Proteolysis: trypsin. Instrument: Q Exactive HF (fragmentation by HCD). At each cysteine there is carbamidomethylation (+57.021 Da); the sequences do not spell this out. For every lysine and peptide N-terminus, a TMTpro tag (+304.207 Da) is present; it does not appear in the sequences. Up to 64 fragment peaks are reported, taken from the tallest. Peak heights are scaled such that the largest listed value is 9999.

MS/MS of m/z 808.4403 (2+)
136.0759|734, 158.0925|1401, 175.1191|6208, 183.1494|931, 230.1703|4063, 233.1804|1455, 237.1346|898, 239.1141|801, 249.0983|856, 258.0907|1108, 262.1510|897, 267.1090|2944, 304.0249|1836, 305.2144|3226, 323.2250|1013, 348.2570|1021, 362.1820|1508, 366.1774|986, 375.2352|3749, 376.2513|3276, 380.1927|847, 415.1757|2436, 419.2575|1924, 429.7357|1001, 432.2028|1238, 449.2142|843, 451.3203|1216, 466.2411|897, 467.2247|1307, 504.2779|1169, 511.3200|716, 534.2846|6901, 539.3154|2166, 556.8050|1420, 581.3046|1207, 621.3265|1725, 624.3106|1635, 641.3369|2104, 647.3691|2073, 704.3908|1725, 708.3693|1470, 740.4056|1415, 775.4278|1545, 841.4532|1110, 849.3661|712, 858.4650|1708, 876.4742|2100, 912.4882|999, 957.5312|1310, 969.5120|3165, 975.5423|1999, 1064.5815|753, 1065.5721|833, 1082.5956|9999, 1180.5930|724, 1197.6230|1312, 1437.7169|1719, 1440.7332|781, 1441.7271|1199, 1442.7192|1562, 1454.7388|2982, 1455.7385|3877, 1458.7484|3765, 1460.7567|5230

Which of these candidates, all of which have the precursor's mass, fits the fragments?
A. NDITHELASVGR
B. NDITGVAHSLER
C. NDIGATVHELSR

Option C, NDIGATVHELSR.

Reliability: 0.99
Peak identities: 158.0925: y1-NH3, 175.1191: y1, 237.1346: int(VH), 239.1141: int(HE-CO), 249.0983: int(HE-H2O), 262.1510: y2, 267.1090: int(HE), 305.2144: tag ion, 362.1820: int(HEL-H2O), 366.1774: int(VHE), 375.2352: y3, 380.1927: int(HEL), 419.2575: b1, 467.2247: int(TVHE), 504.2779: y4, 534.2846: b2, 556.8050: b8^2, 621.3265: b9^2, 624.3106: y5-NH3, 641.3369: y5, 647.3691: b3, 704.3908: b4, 740.4056: y6, 775.4278: b5, 841.4532: y7, 858.4650: b6-H2O, 876.4742: b6, 912.4882: y8, 957.5312: b7-H2O, 969.5120: y9, 975.5423: b7, 1064.5815: y10-H2O, 1065.5721: y10-NH3, 1082.5956: y10, 1180.5930: y11-NH3, 1197.6230: y11